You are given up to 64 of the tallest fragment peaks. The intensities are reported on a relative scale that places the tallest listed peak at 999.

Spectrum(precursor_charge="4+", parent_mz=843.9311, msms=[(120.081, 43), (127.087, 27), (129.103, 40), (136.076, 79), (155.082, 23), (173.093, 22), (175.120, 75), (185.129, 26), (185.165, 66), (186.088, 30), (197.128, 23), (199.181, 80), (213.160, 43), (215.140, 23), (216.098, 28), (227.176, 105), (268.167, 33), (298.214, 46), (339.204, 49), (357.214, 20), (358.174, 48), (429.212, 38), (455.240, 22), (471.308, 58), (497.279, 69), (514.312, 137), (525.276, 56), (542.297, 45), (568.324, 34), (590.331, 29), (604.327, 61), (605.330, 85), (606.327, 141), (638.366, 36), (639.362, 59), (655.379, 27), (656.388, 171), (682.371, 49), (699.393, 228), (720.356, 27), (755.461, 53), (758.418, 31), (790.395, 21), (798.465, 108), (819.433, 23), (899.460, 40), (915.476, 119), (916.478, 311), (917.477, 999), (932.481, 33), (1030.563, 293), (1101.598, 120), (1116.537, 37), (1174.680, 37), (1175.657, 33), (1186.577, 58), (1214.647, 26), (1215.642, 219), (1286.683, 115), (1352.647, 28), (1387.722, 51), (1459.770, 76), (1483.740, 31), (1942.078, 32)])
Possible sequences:
1. VLENAEGDRTTPSIIAYTQDGETLVGQPAK(carb)R	weak, 40%
Assigned peaks:
immonium Y	136.08
y1+	175.12
a2+	185.17
b2+	213.16
y4-NH3+	497.28
y4+	514.31
y6-NH3+	682.37
y6+	699.39
b15-NH3++	790.40
y7+	798.47
b21++	1116.54
b11+	1186.58
b13-H2O+	1352.65
b14+	1483.74

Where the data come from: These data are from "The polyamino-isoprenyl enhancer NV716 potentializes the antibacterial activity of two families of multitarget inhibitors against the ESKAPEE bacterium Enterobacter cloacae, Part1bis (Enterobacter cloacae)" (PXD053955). The sample was sourced from Enterobacter cloacae. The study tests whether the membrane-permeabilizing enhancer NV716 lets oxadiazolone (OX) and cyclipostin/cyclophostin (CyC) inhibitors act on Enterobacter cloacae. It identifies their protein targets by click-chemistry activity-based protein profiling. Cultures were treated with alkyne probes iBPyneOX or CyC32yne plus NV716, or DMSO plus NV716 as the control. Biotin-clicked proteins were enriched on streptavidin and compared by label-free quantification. Conditions of this sample: strain: ATCC 23355; material: cell lysate; extract: streptavidin enrichment of click-labelled proteins. The peptides come from proteins digested with trypsin. Acquisition instrument: Q Exactive Plus. Charge deconvolution was applied to those fragments whose charge was readable.